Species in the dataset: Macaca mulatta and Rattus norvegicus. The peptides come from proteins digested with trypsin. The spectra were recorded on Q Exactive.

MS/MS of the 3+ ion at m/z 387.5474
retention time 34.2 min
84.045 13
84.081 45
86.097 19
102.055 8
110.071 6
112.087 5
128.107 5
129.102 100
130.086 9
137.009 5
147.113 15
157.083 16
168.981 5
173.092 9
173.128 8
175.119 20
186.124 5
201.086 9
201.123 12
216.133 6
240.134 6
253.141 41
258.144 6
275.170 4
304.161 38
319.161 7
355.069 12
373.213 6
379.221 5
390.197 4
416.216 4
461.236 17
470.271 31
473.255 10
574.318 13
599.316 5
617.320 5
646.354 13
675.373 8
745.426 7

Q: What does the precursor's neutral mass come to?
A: Result 1159.620 Da; calc: (m/z − 1.00728) × 3.

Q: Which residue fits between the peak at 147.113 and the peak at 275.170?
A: Gap of 128.057 observed, consistent with residue mass 128.059 for glutamine (Q).

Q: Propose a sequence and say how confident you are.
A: SKAEVGKGEQK [near certain]

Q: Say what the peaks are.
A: 84.05 is imm E-H2O, 84.08 is imm K-NH3, 102.06 is imm E, 129.10 is y1-H2O, 130.09 is y1-NH3, 147.11 is y1, 216.13 is b2, 258.14 is b5++, 275.17 is y2, 373.21 is y7++, 379.22 is b8++, 416.22 is b4, 461.24 is y4, 473.26 is y9++, 646.35 is y6, 745.43 is y7

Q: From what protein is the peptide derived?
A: Neurofilament medium polypeptide (NEFM, F6XT64, Macaca mulatta), residues 695 to 705; number of other genes with the same peptide: 1.